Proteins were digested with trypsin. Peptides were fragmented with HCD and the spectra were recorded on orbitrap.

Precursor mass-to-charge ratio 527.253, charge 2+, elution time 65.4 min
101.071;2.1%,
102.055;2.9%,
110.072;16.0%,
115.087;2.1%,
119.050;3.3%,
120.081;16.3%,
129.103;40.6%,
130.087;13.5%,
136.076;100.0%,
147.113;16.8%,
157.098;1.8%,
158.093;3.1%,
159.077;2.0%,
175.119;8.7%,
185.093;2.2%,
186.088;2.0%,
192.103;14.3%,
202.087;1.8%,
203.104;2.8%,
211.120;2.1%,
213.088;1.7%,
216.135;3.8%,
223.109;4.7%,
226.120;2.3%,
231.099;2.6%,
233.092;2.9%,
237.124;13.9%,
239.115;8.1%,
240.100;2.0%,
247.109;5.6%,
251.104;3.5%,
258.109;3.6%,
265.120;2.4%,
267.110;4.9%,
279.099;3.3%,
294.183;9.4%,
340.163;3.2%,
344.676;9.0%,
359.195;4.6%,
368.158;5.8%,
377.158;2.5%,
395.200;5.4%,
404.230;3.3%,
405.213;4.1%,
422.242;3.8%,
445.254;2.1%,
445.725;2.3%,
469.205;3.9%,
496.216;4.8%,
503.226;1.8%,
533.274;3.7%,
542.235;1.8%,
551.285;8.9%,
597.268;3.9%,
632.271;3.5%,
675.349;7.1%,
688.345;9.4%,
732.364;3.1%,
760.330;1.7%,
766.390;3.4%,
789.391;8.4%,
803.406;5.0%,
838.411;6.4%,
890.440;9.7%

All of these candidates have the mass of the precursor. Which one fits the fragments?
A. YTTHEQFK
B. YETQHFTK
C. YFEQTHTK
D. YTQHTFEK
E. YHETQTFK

Candidate A.

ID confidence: high
Peak assignments:
* 147.11 = y1
* 294.18 = y2
* 422.24 = y3
* 551.29 = y4
* 688.35 = y5
* 344.68 = y5 2+
* 789.39 = y6
* 395.20 = y6 2+
* 890.44 = y7
* 445.73 = y7 2+
* 265.12 = b2
* 503.23 = b4
* 632.27 = b5
* 760.33 = b6
* 129.10 = y1-H2O
* 130.09 = y1-NH3
* 404.23 = y3-H2O
* 405.21 = y3-NH3
* 533.27 = y4-H2O
* 247.11 = b2-H2O
* 237.12 = a2
* 185.09 = internal-TT-H2O
* 203.10 = internal-TT
* 211.12 = internal-TH-CO
* 239.12 = internal-TH
* 240.10 = internal-EQ-H2O
* 258.11 = internal-EQ
* 267.11 = internal-HE
* 340.16 = internal-TTH
* 368.16 = internal-THE
* 469.21 = internal-TTHE
* 496.22 = internal-THEQ
* 542.24 = internal-HEQF
* 101.07 = Imm-Q
* 102.06 = Imm-E
* 110.07 = Imm-H
* 120.08 = Imm-F
* 136.08 = Imm-Y